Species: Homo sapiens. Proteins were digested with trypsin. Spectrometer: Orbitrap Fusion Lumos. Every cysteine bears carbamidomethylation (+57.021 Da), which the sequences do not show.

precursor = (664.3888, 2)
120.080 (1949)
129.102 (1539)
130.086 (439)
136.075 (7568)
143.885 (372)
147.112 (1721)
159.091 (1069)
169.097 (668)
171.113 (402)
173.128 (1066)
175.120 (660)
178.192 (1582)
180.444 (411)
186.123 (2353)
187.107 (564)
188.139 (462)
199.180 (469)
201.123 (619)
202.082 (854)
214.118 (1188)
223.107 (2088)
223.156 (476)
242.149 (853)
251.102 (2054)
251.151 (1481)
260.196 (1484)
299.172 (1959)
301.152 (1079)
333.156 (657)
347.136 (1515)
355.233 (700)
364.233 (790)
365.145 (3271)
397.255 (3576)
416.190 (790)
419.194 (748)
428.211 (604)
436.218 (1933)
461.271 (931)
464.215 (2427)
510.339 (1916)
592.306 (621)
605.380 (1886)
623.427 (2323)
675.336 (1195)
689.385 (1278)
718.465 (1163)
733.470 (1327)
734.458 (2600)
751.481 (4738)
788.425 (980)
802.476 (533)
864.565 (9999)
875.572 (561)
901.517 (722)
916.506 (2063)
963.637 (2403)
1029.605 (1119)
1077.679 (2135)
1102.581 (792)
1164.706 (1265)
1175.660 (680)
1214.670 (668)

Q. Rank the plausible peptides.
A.
  YSNVIQLLHIK: near certain

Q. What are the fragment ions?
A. 864.565 = y7; 136.075 = Y immonium; 751.481 = y6; 397.255 = y3; 365.145 = b3; 734.458 = y6-NH3; 464.215 = b4; 963.637 = y8; 186.123 = int(NV-CO); 623.427 = y5; 1077.679 = y9; 223.107 = a2; 251.102 = b2; 436.218 = a4; 510.339 = y4; 147.112 = y1; 129.102 = y1-H2O; 347.136 = b3-H2O; 260.196 = y2; 251.151 = int(LH); 1164.706 = y10; 214.118 = int(NV); 301.152 = int(SNV); 202.082 = int(SN); 242.149 = int(IQ); 364.233 = int(LLH); 355.233 = int(IQL); 223.156 = int(LH-CO); 130.086 = y1-NH3
Another precursor seems to contribute: LGQLNIDISNIK, charge 2, m/z 664.38; its peaks: 171.113 = b2; 299.172 = b3; 461.271 = y4; 689.385 = y6; 916.506 = y8; 1214.670 = y11